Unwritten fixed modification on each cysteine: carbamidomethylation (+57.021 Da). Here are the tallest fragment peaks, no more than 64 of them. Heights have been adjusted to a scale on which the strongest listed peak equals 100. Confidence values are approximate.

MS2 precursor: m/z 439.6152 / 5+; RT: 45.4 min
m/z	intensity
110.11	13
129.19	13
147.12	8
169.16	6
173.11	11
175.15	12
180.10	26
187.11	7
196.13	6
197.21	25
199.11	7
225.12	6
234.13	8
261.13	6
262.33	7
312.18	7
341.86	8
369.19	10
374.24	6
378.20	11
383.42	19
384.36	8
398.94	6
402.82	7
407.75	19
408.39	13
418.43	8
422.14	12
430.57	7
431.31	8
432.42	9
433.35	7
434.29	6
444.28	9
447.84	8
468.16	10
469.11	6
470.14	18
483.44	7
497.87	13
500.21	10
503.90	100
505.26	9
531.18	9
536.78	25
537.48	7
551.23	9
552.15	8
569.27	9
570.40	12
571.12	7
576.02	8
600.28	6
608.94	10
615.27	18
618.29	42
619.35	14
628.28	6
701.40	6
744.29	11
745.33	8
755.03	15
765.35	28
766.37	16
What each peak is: 503.90: y12^3; 536.78: y13^3; 470.14: y11^3; 615.27: y5; 755.03: y12^2; 110.11: immonium H; 175.15: y1; 744.29: y6; 500.21: y4; 608.94: y15^3; 468.16: b4-H2O; 569.27: b5-H2O; 312.18: y2; 225.12: b2-NH3
Top candidate: QLEDTVTLRQEHEDSTHR
Estimated confidence: almost certain, 99%
Monoisotopic mass: 2193.0410 Da
Mass error: -0.6 ppm
Intensity explained: 33%
Bonds covered: 9 of 17
Order taken from the database: Q1-E3, D4-T5, L8-H12, S15-T16

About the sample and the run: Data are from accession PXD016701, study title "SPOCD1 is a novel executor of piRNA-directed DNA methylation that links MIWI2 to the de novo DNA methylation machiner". Species sampled: Mus musculus. The sample: material: foetal testis; time: embryonic day 16.5; genotype: wild type; treatment: benzonase; extract: anti-HA immunoprecipitation. Protease used: trypsin. MS2 spectra: HCD, acquired on Orbitrap Fusion Lumos. Fragments were measured at unit resolution, so match them within 0.5 m/z.